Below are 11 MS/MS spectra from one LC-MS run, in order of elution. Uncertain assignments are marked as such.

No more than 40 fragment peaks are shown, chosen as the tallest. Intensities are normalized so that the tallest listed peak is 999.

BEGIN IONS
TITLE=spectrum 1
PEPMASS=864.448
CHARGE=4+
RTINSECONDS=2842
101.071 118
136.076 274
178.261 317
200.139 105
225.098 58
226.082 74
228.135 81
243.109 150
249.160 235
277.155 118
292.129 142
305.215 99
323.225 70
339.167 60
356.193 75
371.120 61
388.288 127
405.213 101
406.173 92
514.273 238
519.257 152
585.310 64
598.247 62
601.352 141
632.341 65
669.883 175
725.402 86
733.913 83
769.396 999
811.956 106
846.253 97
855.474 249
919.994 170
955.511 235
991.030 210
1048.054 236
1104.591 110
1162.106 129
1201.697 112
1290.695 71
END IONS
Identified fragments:
- 769.40: y8+
- 136.08: Y immonium
- 855.47: y14++
- 514.27: y5+
- 1048.05: y18++
- 249.16: a2+
- 955.51: y16++
- 991.03: y17++
- 669.88: y10++
- 919.99: y15++
- 519.26: b4+
- 243.11: int. QN
- 292.13: int. YQ
- 601.35: y9++
- 1162.11: y20++
- 277.16: b2+
- 101.07: Q immonium
- 1201.70: y9+
- 1104.59: y19++
- 811.96: y13++
- 200.14: int. NI-CO
- 405.21: b3+
- 305.22: tag ion
- 406.17: int. YQN
- 725.40: y11-NH3++
- 733.91: y11++
- 228.14: int. NI
- 356.19: int. QNI
- 632.34: b5+
- 585.31: y6+
Candidate: IYQNIQDGSLDLNAAESGVQHK(+304.21)PSAPQGGR
Conf.: confident, 99%

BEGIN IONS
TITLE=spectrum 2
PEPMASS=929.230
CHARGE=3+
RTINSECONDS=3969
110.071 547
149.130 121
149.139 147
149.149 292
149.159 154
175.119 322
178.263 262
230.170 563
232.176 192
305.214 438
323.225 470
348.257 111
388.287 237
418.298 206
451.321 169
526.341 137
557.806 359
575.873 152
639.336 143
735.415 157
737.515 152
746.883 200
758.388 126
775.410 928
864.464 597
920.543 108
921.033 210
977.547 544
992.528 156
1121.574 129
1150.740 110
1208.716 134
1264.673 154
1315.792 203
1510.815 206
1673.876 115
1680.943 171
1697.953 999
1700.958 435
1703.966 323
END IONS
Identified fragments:
- 775.41: y7+
- 305.21: tag ion
- 175.12: y1+
- 575.87: b5++
- 737.52: b1+
- 526.34: b4++
- 758.39: y7-NH3+
- 1150.74: b5+
Candidate: (+304.21)-K(+304.21)NSLVLQWK(+304.21)PPVYSGR selected as M+1
Conf.: probable, 85%

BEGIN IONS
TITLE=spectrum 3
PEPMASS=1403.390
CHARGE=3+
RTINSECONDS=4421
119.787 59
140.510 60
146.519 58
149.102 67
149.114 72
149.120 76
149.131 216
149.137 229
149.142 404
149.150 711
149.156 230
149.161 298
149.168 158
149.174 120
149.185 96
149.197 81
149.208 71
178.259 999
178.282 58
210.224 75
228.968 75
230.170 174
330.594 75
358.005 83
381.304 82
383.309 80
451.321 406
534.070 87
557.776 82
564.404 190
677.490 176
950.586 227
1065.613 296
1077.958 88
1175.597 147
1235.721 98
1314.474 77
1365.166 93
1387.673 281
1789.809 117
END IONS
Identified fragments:
- 451.32: y1+
- 1065.61: y7+
- 1387.67: b9+
- 950.59: y6+
- 564.40: y2+
- 677.49: y3+
- 1175.60: b7+
- 1789.81: b13+
- 1235.72: y9+
- 1365.17: b19++
Candidate: (+304.21)-QREEQAEPDGTEDADK(+304.21)SAYLMGLN(+0.98)SADLLK(+304.21)
Conf.: probable, 90%

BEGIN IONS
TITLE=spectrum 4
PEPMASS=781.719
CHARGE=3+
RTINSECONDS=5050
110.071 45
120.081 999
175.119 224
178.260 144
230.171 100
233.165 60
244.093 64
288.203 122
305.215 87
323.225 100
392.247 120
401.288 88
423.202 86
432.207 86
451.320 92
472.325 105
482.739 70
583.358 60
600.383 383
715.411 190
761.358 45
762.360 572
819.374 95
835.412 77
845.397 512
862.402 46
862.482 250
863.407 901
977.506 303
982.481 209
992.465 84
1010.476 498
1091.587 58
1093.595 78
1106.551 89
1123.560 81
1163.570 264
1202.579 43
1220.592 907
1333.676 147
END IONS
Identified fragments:
- 120.08: F immonium
- 1220.59: y11+
- 863.41: b6+
- 762.36: b5+
- 845.40: b6-H2O+
- 1010.48: b7+
- 600.38: y5+
- 977.51: y8+
- 1163.57: y10+
- 862.48: y7+
- 175.12: y1+
- 982.48: a7+
- 715.41: y6+
- 1333.68: y12+
- 288.20: y2+
- 392.25: b1+
- 472.33: y4+
- 1106.55: y9+
- 401.29: y3+
- 305.22: tag ion
- 992.47: b7-H2O+
- 1123.56: b8+
- 835.41: a6+
- 244.09: int. DQ
- 583.36: y5-NH3+
- 1202.58: y11-H2O+
Candidate: (+304.21)-STN(-17.03)GDTFLGGEDFDQALLR
Conf.: likely, 70%

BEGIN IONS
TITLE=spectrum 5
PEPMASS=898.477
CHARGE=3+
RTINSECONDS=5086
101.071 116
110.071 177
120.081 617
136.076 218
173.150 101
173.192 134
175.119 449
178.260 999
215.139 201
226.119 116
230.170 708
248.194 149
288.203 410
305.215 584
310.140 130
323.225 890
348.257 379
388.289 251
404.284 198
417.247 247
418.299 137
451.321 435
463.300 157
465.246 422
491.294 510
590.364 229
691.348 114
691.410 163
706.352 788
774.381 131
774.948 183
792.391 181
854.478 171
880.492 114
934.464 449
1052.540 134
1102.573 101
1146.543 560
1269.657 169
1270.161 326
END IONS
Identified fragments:
- 706.35: y5+
- 120.08: F immonium
- 305.22: tag ion
- 1146.54: y9+
- 491.29: b1+
- 175.12: y1+
- 934.46: y7+
- 288.20: y2+
- 417.25: y3+
- 590.36: b2+
- 136.08: Y immonium
- 854.48: b4+
- 691.41: b3+
- 463.30: a1+
- 1052.54: y14++
- 880.49: b9++
Candidate: (+304.21)-WVTYFNK(+304.21)PDIDAW(+31.99)ELR
Conf.: probable, 85%

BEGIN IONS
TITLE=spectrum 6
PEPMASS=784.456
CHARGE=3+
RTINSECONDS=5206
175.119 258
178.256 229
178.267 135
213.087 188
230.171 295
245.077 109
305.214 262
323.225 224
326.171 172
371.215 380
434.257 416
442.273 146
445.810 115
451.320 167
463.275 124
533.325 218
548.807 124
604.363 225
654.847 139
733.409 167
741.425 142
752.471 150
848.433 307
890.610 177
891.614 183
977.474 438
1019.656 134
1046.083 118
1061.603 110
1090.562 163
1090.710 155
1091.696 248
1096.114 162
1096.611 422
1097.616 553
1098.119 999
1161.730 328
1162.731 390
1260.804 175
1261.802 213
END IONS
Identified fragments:
- 977.47: b6+
- 434.26: b1+
- 1162.73: y8+ iso1
- 1161.73: y8+
- 848.43: b5+
- 305.21: tag ion
- 175.12: y1+
- 604.36: b3+
- 533.33: b2+
- 1261.80: y9+ iso1
- 891.61: y5+ iso1
- 890.61: y5+
- 1260.80: y9+
- 733.41: b4+
- 1090.56: b7+
- 1019.66: y6+
- 445.81: y5++
Candidate: (+304.21)-EVAEDELVAAEGLLK(+304.21)R selected as M+1
Conf.: confident, 99%

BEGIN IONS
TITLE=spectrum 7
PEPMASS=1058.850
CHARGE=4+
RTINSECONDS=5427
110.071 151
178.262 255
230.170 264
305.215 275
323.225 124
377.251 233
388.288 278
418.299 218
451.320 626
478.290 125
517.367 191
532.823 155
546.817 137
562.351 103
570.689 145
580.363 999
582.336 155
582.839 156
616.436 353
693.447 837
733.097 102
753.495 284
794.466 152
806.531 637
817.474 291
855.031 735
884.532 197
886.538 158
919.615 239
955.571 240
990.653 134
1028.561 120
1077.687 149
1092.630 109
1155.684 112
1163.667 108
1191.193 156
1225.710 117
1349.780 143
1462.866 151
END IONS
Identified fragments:
- 580.36: y2+
- 693.45: y3+
- 855.03: b10++
- 806.53: y4+
- 451.32: y1+
- 616.44: b3+
- 753.50: b4+
- 305.22: tag ion
- 955.57: b6+
- 919.62: y5+
- 377.25: b4++
- 418.30: b1+
- 884.53: b5+
- 517.37: b2+
- 582.84: b8++ iso1
- 582.34: b8++
- 110.07: H immonium
- 1077.69: y7+
- 546.82: b7++
- 990.65: y6+
- 478.29: b6++
- 1028.56: b25+++
- 1092.63: b7+
- 1163.67: b8+
- 562.35: y2-H2O+
Candidate: (+304.21)-IVVHMAHALK(+304.21)PGEFGLASIC(+57.02)N(+0.98)GGGGASALLIEK(+304.21) selected as M+1
Conf.: possible, 50%
Other contenders: (+304.21)-IVVHMAHALK(+304.21)PGEFGLASIC(+57.02)NGGGGASALLIEK(+304.21) selected as M+2 (possible, 40%)
A deamidated peptide is hard to tell from a heavier isotope of the unmodified one.

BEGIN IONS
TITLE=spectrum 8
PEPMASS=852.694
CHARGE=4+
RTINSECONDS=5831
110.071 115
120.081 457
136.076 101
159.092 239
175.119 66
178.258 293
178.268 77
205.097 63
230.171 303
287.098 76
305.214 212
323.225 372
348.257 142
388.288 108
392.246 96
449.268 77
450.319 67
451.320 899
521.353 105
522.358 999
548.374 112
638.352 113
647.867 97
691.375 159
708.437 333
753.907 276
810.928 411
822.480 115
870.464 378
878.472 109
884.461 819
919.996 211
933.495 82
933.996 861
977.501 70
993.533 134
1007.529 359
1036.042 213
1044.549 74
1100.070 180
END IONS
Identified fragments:
- 522.36: y2+
- 451.32: y1+
- 934.00: b14++
- 884.46: b13++
- 120.08: F immonium
- 810.93: b12++
- 1007.53: b15++
- 708.44: y3+
- 753.91: b11++
- 159.09: W immonium
- 1036.04: b16++
- 305.21: tag ion
- 1100.07: b17++
- 822.48: y4+
- 878.47: b6+
- 647.87: b9++
- 392.25: b1+
- 449.27: b2+
- 205.10: int. FG
Candidate: (+304.21)-SGPFGQIFRPDNFVFGQSGAGNNWAK(+304.21) selected as M+1
Conf.: possible, 55%
Other contenders: (+304.21)-SGPFGQIFRPDNFVFGQSGAGN(+0.98)NWAK(+304.21) (unlikely, 20%)
A deamidated peptide is hard to tell from a heavier isotope of the unmodified one.

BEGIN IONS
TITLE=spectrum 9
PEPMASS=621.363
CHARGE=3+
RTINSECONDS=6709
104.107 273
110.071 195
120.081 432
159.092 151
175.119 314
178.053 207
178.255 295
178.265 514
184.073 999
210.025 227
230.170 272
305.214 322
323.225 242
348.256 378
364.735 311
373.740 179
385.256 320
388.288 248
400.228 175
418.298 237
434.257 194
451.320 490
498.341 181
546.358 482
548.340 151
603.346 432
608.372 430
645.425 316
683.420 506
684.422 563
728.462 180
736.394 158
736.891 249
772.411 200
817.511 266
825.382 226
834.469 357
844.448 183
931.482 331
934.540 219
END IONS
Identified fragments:
- 684.42: y5+
- 546.36: b3+
- 931.48: y7+
- 305.21: tag ion
- 385.26: y3+
- 645.43: b4+
- 175.12: y1+
- 817.51: b6+
- 418.30: b1+
- 844.45: y6+
- 498.34: y4+
- 728.46: b5-H2O+
- 159.09: W immonium
Candidate: (+304.21)-LAGVTALSC(+57.02)WLPLR selected as M+1
Conf.: probable, 90%

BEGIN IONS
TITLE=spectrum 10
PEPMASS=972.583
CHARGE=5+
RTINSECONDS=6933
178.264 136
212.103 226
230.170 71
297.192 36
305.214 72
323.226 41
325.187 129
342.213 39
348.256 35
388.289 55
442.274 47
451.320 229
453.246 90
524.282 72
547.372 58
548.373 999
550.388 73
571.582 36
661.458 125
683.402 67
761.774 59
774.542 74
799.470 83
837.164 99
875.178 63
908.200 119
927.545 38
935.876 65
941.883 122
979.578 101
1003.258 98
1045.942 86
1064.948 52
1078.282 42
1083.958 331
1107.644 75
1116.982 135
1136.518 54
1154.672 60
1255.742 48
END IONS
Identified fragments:
- 548.37: y2+
- 451.32: y1+
- 325.19: int. LPN
- 661.46: y3+
- 453.25: int. PNIQ
- 774.54: y4+
- 305.21: tag ion
- 524.28: int. PNIQA
- 683.40: b9++
- 1255.74: b16++
- 442.27: b1+
- 342.21: b3++
Candidate: (+304.21)-HLQLAIRNDEELN(+0.98)K(+304.21)LLGGVTIAQGGVLPNIQAVLLPK(+304.21)
Conf.: unlikely, 25%
Other contenders: (+304.21)-HLQLAIRNDEELNK(+304.21)LLGGVTIAQGGVLPNIQAVLLPK(+304.21) selected as M+1 (unlikely, 20%); (+304.21)-HLQLAIRNDEELNK(+304.21)LLGGVTIAQGGVLPN(+0.98)IQAVLLPK(+304.21) (unlikely, 10%)
A deamidated peptide is hard to tell from a heavier isotope of the unmodified one.

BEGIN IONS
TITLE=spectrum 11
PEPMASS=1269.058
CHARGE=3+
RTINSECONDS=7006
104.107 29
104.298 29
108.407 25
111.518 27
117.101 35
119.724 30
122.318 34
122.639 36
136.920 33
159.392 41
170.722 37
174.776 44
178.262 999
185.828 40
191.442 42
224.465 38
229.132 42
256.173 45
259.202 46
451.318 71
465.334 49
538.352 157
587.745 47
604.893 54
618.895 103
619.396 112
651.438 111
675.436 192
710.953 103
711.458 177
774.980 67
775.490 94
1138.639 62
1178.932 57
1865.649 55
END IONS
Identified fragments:
- 675.44: b7++
- 711.46: b8++ iso1
- 538.35: y2+
- 619.40: b6++ iso1
- 651.44: y3+
- 710.95: b8++
- 618.90: b6++
- 451.32: y1+
- 774.98: b10++
- 1138.64: y7+
Candidate: (+304.21)-K(+304.21)LVSEAIAAGIFNDLGSGSNIDLC(+57.02)VISK(+304.21) selected as M+1
Conf.: probable, 85%

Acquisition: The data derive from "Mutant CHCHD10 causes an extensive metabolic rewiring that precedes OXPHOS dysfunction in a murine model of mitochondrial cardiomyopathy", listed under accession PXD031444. Sample source (organism): Mus musculus. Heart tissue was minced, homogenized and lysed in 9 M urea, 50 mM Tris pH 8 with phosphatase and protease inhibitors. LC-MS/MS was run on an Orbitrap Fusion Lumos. Experimental condition: material: heart. Protein digestion was performed with trypsin. Spectra were recorded on Orbitrap Fusion Lumos using HCD fragmentation.